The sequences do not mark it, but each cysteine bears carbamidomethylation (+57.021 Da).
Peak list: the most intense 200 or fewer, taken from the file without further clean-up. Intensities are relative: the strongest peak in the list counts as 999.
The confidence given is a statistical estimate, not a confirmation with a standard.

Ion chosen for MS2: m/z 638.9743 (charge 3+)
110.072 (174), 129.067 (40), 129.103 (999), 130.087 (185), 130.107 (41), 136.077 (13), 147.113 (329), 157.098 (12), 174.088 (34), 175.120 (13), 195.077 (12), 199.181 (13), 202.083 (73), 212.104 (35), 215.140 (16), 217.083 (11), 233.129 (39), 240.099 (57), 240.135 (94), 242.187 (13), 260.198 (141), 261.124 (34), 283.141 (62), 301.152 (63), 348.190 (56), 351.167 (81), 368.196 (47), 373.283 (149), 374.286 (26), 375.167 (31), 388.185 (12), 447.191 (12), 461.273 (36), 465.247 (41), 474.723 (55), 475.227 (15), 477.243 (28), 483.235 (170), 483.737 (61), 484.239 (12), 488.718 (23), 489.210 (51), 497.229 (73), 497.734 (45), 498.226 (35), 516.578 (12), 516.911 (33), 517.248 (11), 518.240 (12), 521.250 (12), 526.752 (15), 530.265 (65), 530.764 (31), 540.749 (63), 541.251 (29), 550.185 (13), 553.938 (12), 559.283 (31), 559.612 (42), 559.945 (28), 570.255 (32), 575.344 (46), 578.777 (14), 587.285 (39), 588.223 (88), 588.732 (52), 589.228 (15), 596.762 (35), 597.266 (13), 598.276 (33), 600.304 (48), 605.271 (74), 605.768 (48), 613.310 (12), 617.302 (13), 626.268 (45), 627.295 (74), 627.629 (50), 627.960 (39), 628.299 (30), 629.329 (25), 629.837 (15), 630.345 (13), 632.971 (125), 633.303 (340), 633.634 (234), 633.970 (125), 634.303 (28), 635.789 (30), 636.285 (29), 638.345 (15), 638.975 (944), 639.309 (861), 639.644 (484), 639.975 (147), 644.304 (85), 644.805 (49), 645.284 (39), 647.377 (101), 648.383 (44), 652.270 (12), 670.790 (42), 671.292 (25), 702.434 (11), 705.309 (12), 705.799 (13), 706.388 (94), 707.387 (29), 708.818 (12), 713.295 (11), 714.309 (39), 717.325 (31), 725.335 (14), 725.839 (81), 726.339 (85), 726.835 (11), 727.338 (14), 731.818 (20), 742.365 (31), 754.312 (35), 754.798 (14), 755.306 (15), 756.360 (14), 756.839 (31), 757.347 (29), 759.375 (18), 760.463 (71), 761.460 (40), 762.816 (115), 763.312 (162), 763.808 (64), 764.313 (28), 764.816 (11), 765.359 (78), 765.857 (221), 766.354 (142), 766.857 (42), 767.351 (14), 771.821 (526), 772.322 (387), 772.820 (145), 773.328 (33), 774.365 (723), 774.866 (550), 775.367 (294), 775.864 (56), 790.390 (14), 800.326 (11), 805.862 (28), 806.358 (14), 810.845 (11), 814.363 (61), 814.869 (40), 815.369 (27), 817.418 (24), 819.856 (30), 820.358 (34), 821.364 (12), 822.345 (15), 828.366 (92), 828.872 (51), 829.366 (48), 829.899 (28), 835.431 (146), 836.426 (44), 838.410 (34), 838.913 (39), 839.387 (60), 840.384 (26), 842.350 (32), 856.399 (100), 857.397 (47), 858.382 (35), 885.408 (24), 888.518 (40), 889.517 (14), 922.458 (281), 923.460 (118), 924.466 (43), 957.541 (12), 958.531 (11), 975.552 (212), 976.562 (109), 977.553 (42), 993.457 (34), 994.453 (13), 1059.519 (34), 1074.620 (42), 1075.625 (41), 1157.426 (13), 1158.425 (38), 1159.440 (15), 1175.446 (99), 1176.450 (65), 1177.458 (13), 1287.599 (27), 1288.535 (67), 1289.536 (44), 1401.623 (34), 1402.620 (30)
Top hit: [Gln->pyro-Glu]-QQKPYNNHSEMSDLLK
Assignment confidence: 99%
Mods: cyclisation to pyroglutamate on the N-terminus; Molecular formula: C82H127N23O28S; Monoisotopic mass: 1913.8942 Da; Species: Homo sapiens; Measured neutral mass: 1913.901 Da; Residues whose order the peaks leave open: Q1-Q2
Fragment matches: 129.103 (y1-H2O), 638.975 (parent(3+)), 639.309 (parent(3+) isotope), 774.365 (y13(2+)), 774.866 (y13(2+) isotope), 771.821 (b13(2+)), 639.644 (parent(3+) 2nd isotope), 772.322 (b13(2+) isotope), 633.303 (parent-NH3(3+)), 147.113 (y1), 775.367 (y13(2+) 2nd isotope), 922.458 (y8), 633.634 (parent-NH3(3+) isotope), 765.857 (y13-NH3(2+)), 130.087 (y1-NH3), 110.072 (imm H), 763.312 (b13-NH3(2+)), 373.283 (y3), 639.975 (parent(3+) 3rd isotope), 835.431 (y7), 772.820 (b13(2+) 2nd isotope), 766.354 (y13-NH3(2+) isotope), 260.198 (y2), 633.970 (parent-NH3(3+) 2nd isotope), 632.971 (parent-H2O(3+)), 923.460 (y8 isotope), 762.816 (b13-H2O(2+)), 856.399 (b7), 706.388 (y6), 828.366 (b14(2+)), 726.339 (y12(2+) isotope), 644.304 (y11(2+)), 351.167 (b3-NH3), 725.839 (y12(2+)), 765.359 (y13-H2O(2+)), 605.271 (b10(2+)), 497.229 (b8(2+)), 530.265 (y9(2+)), 763.808 (b13-NH3(2+) isotope), 540.749 (b9(2+)), 240.099 (b2), 775.864 (y13(2+) 3rd isotope), 489.210 (internal PYNN), 828.872 (b14(2+) isotope), 644.805 (y11(2+) isotope), 605.768 (b10(2+) isotope), 829.366 (b14(2+) 2nd isotope), 368.196 (b3), 857.397 (b7 isotope), 575.344 (y5), 626.268 (internal PYNNH), 497.734 (b8(2+) isotope), 924.466 (y8 2nd isotope), 766.857 (y13-NH3(2+) 2nd isotope), 670.790 (b11(2+)), 465.247 (b4), 130.107 (y1-H2O isotope), 714.309 (b12(2+)), 233.129 (b4(2+)), 838.913 (y14(2+) isotope), 587.285 (y10(2+)), 212.104 (a2), 596.762 (b10-NH3(2+)), 838.410 (y14(2+)), 261.124 (internal PY), 993.457 (b8), 1059.519 (y9), 820.358 (b14-NH3(2+) isotope), 773.328 (b13(2+) 3rd isotope), 530.764 (y9(2+) isotope), 717.325 (y12-NH3(2+)), 375.167 (internal PYN), 819.856 (b14-NH3(2+)), 635.789 (y11-NH3(2+)), 707.387 (y6 isotope), 636.285 (y11-NH3(2+) isotope), 541.251 (b9(2+) isotope), 829.899 (y14-NH3(2+)), 764.313 (b13-NH3(2+) 2nd isotope), 634.303 (parent-NH3(3+) 3rd isotope), 1287.599 (y11), 374.286 (y3 isotope), 671.292 (b11(2+) isotope), 817.418 (y7-H2O), 488.718 (b8-NH3(2+)), 727.338 (y12(2+) 3rd isotope), 725.335 (b6-NH3), 578.777 (y10-NH3(2+)), 597.266 (b10-NH3(2+) isotope), 705.799 (b12-NH3(2+)), 242.187 (y2-H2O), 136.077 (imm Y), 994.453 (b8 isotope), 705.309 (b12-H2O(2+)), 447.191 (internal MSDL), 516.578 (y13(3+)), 217.083 (internal SE), 726.835 (y12(2+) 2nd isotope), 764.816 (b13-NH3(2+) 3rd isotope)

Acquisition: Sample origin: Homo sapiens. MS2 fragmentation method: HCD.